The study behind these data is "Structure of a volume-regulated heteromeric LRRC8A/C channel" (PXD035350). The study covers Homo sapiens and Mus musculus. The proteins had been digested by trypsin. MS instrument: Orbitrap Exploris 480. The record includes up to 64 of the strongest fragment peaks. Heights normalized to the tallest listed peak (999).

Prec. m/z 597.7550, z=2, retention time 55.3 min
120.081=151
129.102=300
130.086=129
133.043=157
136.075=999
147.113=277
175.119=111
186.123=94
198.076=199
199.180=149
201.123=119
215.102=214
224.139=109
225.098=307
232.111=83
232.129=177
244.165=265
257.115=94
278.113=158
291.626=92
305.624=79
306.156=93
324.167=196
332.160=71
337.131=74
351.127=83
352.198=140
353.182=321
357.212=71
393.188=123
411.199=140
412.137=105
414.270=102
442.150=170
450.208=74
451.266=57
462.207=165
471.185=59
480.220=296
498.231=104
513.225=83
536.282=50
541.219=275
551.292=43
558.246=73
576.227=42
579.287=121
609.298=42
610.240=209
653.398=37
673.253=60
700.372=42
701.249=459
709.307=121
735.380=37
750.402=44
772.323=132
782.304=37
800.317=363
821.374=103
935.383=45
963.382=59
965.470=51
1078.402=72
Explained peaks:
y2 +NV 232.129
b2 +SH 225.098
b4 +GC[Carbamidomethyl] 442.150
b5 +V 541.219
b6 +C[Carbamidomethyl] 701.249
b6++ 351.127
b7 +V 800.317
b8 +Y 963.382
y2-NH3 215.102
b7-H2O 782.304
a5 513.225
a6 673.253
a7 772.323
a8 935.383
immonium C(cam) 133.043
immonium Y 136.075
Peptide call: SHGC[Carbamidomethyl]VC[Carbamidomethyl]VYNV
Posterior probability: 99%
Molecular formula: C49H75N15O16S2
Bonds covered: 6 of 9
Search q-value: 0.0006
Neutral mass: 1193.495 Da
Residues whose order the peaks leave open: S1-H2, G3-C4, N9-V10